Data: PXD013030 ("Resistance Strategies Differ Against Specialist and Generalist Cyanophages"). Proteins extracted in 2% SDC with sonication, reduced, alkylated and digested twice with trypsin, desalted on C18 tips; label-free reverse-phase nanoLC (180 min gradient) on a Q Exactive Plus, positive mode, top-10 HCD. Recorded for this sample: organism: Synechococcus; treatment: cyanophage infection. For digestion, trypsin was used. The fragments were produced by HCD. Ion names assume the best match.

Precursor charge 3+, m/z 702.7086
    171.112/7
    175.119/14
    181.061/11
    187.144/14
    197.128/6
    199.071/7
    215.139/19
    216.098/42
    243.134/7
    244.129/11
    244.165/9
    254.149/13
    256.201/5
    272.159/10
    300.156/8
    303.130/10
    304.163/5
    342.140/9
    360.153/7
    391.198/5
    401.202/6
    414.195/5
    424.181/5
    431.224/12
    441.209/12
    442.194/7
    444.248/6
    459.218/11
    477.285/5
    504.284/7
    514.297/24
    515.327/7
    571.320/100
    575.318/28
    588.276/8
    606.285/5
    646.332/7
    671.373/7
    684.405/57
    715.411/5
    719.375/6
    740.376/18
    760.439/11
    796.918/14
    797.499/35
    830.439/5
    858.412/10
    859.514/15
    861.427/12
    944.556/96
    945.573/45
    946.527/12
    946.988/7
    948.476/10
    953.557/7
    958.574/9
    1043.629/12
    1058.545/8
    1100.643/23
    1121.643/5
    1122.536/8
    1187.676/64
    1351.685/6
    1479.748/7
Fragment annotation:
  244.165 y2 +PK
  575.318 y5 +PFS
  760.439 y6 +K[Carbamidomethyl]
  859.514 y7 +V
  958.574 y8 +V
  1121.643 y9 +Y
  1351.685 y11 +DD
  1479.748 y13 +GA
  740.376 y13 2+
  796.918 y14 2+ +L
  861.427 y15 2+ +E
  215.139 b2 +IT
  272.159 b3 +G
  197.128 b2-H2O
  254.149 b3-H2O
  187.144 a2
  300.156 GLE internal
  401.202 TGLE internal
Leading candidate: ITGLELGADDYVVK[Carbamidomethyl]PFSPK, high
Modified residues: carbamidomethylation on K14 | Formula: C97H152N22O30 | Mass error: -0.2 ppm | Share of listed intensity explained: 21% | Residues whose order the peaks leave open: I1-T2, G7-A8, P15-S17, P18-K19